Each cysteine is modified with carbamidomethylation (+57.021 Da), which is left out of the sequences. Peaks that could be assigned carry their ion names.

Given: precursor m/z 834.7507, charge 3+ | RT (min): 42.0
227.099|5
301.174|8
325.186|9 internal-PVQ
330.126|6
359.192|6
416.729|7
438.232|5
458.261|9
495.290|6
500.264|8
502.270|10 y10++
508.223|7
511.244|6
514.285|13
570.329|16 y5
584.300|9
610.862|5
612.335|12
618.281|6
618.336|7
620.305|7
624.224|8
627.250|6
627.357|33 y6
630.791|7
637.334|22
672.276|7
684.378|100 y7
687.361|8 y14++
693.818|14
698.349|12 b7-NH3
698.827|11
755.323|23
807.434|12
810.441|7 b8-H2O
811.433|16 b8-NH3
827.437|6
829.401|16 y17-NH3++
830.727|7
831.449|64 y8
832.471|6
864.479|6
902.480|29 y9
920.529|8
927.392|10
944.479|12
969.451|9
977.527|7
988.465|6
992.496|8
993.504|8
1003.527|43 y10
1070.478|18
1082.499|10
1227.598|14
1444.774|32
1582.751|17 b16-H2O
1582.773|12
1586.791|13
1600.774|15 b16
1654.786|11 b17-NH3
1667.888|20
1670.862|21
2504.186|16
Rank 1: SIDGLQTIDEGEGAITAFGGPVQAR
ID confidence: 0.90
Modified residues: none | Molecular formula: C107H172N30O39 | Calculated mass: 2501.2398 Da | Share of listed intensity explained: 45% | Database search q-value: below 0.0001 | Protein: Phosphonates import ATP-binding protein PhnC (phnC, Q9AB70)

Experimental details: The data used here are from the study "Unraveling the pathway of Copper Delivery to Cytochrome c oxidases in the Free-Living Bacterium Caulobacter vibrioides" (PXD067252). The sample was sourced from Caulobacter vibrioides NA1000. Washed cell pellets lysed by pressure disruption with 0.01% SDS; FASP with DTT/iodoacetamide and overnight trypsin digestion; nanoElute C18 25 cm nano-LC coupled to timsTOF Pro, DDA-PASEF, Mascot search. Sample details: strain: NA1000; material: whole cells. Proteolysis: trypsin. MS used: timsTOF Pro.